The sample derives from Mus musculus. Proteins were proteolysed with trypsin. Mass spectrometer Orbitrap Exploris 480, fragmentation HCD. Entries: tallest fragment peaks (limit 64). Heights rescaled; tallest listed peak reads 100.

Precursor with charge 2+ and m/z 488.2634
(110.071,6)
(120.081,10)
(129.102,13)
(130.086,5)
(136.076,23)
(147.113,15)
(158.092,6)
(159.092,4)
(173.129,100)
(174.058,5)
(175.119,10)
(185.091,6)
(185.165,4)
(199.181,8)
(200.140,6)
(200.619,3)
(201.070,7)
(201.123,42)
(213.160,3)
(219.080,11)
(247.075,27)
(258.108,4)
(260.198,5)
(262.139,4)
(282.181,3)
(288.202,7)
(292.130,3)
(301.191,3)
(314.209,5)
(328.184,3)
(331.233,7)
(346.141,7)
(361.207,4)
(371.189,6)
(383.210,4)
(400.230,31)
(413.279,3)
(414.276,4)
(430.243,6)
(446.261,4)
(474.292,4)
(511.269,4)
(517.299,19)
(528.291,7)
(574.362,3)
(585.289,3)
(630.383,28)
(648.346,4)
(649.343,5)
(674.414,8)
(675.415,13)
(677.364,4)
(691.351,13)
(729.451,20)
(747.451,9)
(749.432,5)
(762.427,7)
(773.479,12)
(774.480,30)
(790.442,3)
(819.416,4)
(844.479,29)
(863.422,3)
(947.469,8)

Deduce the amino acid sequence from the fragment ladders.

Precursor m/z 488.2634 at 2+ works out to 974.512 Da neutral mass.

y fragments, read from the C-terminus, starting with one water and one proton (19.018):
y1 147.113: +128.095 = K
y2 260.198: +113.085 = L/I
y3 331.233: +71.035 = A
y4 446.261: +115.028 = D
y5 517.299: +71.038 = A
y6 630.383: +113.084 = L/I
y7 729.451: +99.068 = V
y8 844.479: +115.028 = possibly D
Beyond the last y ion, up to the whole peptide (MH+): 131.04 = M

Start at 1.007 (a proton) and follow the b series from the N-terminus:
b2 247.075: +246.068 = a gap, perhaps D + M
b3 346.141: +99.066 = V

Putting the steps together: M{115.028}VLADALK. This is not a full sequence. I and L are not distinguished.

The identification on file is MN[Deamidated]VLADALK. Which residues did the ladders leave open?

- N[Deamidated]: calculated 115.027, observed 115.028
Whole peptide: calculated 974.511 Da, measured 974.512.

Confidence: almost certain, 99%
Ions assigned: 129.102 (y(1)-H2O); 130.086 (y(1)-NH3); 147.113 (y(1)); 219.080 (a(2)); 247.075 (b(2)); 258.108 (internal ADA); 260.198 (y(2)); 314.209 (y(3)-NH3); 328.184 (internal N[Deamidated]VL); 331.233 (y(3)); 346.141 (b(3)); 446.261 (y(4)); 517.299 (y(5)); 630.383 (y(6)); 729.451 (y(7)); 844.479 (y(8))